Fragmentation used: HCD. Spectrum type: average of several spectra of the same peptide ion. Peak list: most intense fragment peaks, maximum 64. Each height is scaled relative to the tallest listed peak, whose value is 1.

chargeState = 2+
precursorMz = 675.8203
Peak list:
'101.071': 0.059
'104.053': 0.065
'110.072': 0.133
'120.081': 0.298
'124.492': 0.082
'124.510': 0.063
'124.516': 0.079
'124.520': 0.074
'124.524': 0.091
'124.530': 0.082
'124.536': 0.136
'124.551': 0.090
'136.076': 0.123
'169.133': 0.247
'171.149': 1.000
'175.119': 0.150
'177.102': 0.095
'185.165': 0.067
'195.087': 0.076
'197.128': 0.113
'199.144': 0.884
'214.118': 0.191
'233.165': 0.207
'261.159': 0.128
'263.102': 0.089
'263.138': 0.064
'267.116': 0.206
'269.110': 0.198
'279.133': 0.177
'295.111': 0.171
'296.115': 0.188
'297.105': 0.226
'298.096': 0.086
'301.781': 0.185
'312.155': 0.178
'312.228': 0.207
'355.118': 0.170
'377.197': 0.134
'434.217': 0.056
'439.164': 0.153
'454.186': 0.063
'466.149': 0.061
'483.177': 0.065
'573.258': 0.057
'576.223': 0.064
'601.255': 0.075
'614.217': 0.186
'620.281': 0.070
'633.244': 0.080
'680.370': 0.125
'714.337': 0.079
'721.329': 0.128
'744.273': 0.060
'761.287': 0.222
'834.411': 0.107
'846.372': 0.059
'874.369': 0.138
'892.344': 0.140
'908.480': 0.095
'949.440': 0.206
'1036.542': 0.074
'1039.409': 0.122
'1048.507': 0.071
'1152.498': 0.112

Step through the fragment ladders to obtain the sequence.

The precursor, m/z 675.8203 with charge state 2+, has neutral mass 1349.626 Da.

y series, read from the C-terminus, beginning at water plus a proton (19.018):
y2 279.133: +260.115 = a gap (could be L/I + M(+15.99), or P + Y, in either order)
y(n) 439.164: +160.031 = a gap (could be C + G, in either order)
y(n) 576.223: +137.059 = H
y(n) 633.244: +57.021 = G
y(n) 892.344: +259.100 = a gap (could be C + R, or M + Q, in either order)
y(n) 1039.409: +147.065 = F
y(n) 1152.498: +113.089 = L/I
The whole peptide (MH+) lies 198.14 above the last y ion, matching maybe V + V

b series, read from the N-terminus, beginning at a proton (1.007):
b2 199.144: +198.137 = maybe V + V
b3 312.228: +113.084 = L/I

Together the steps give (198.137 Da)LF(259.100 Da)GH(160.031 Da)(260.115 Da), with each open stretch written as its mass. L = Leu or Ile.

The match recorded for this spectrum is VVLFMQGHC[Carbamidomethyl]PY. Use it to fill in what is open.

Gap 198.137 -> VV (198.137)
Gap 259.100 -> MQ (259.099)
Gap 160.031 -> C[Carbamidomethyl] (160.031)
Gap 260.115 -> PY (260.116)
Its calculated mass is 1349.626 Da, and the precursor gives 1349.626.

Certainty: confident
Fragment matches:
101.07 → immonium Q
104.05 → immonium M
110.07 → immonium H
120.08 → immonium F
136.08 → immonium Y
171.15 → a2+
195.09 → GH internal
199.14 → b2+
233.17 → LF-CO internal
261.16 → LF internal
279.13 → y2+
298.10 → HC[Carbamidomethyl] internal
312.23 → b3+
355.12 → GHC[Carbamidomethyl] internal
439.16 → y3+
454.19 → MQGH internal
483.18 → QGHC[Carbamidomethyl] internal
576.22 → y4+
633.24 → y5+
744.27 → y6-NH3+
892.34 → y7+
1039.41 → y8+
1152.50 → y9+